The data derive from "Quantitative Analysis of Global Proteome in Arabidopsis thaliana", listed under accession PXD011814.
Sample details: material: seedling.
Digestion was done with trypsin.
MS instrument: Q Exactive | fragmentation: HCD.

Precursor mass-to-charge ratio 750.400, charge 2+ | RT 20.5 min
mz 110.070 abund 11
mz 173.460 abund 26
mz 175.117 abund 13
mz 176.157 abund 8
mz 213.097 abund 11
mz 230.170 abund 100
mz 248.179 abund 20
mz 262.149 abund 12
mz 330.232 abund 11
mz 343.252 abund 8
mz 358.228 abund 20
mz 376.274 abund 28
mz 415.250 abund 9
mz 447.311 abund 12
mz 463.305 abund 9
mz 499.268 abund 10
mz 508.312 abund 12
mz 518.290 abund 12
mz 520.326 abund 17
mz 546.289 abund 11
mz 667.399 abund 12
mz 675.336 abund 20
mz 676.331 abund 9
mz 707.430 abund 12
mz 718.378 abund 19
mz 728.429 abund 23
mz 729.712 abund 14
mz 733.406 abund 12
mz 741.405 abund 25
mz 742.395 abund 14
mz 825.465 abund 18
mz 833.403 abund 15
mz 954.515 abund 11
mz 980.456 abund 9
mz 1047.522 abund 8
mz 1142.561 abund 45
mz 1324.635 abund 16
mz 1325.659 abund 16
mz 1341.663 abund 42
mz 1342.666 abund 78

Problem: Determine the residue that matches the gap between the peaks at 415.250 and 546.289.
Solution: Between the peaks lies a gap of 131.039, matching methionine (M), for which the residue mass is 131.040.

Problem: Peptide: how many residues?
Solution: Peptide length = 10 residues.

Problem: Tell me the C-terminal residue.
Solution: K, lysine.

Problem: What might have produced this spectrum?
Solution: [TMT6plex]-QGMEGTFGSK[TMT6plex] (0.99)

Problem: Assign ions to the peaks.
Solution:
| m/z | ion |
|---|---|
| 230.17 | cleaved tag |
| 1142.56 | y9+ |
| 376.27 | y1+ |
| 741.41 | parent-H2O++ |
| 358.23 | b1+ |
| 675.34 | b4+ |
| 825.47 | y6+ |
| 520.33 | y3+ |
| 833.40 | b6+ |
| 667.40 | y4+ |
| 518.29 | a3+ |
| 954.52 | y7+ |
| 546.29 | b3+ |
| 330.23 | a1+ |
| 980.46 | b7+ |
| 463.31 | y2+ |
| 415.25 | b2+ |

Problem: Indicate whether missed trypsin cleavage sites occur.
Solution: Count: 0.

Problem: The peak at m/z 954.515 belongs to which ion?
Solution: m/z 954.515 corresponds to y7+, i.e. the last 7 residues (EGTFGSK), charge 1+.